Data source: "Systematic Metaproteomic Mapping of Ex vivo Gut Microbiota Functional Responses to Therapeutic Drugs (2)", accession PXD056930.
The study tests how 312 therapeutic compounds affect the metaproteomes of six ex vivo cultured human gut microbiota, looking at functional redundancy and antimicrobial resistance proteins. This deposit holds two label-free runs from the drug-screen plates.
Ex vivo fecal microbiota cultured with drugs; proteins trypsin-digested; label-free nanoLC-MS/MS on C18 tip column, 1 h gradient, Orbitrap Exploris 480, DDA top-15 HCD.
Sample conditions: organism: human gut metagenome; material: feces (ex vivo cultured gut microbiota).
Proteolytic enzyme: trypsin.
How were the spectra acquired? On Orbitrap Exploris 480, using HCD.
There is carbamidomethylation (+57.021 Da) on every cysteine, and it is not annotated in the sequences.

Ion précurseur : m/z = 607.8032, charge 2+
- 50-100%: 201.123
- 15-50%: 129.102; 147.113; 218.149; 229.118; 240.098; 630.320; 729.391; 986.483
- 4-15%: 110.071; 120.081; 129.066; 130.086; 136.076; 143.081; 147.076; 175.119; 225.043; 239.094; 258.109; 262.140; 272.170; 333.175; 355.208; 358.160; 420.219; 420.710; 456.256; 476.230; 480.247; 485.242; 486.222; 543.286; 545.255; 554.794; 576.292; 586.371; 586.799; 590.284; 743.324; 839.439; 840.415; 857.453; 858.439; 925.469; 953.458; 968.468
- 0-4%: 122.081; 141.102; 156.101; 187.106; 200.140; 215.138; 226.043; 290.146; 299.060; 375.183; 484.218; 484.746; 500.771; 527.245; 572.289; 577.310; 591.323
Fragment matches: 147.113 -> y1; 218.149 -> y2; 355.208 -> y3; 456.256 -> y4; 543.286 -> y5; 630.320 -> y6; 729.391 -> y7; 857.453 -> y8; 986.483 -> y9; 229.118 -> b2; 358.160 -> b3; 486.222 -> b4; 129.102 -> y1-H2O; 130.086 -> y1-NH3; 200.140 -> y2-H2O; 839.439 -> y8-H2O; 840.415 -> y8-NH3; 420.219 -> y8-H2O²⁺; 420.710 -> y8-NH3²⁺; 484.746 -> y9-H2O²⁺; 201.123 -> a2; 187.106 -> int(VS); 240.098 -> int(EQ-H2O); 258.109 -> int(EQ); 110.071 -> H immonium
Candidate: DIEQVSSTHAK, probability 99%
PTMs: none
Formula: C50H83N15O20
Calculated monoisotopic mass: 1213.5939 Da
Mass error: -1.7 ppm
Bonds covered: 9 of 10
Precursor neutral mass: 1213.592 Da
Specificity: one end was not made by the enzyme
Order taken from the database: D1-I2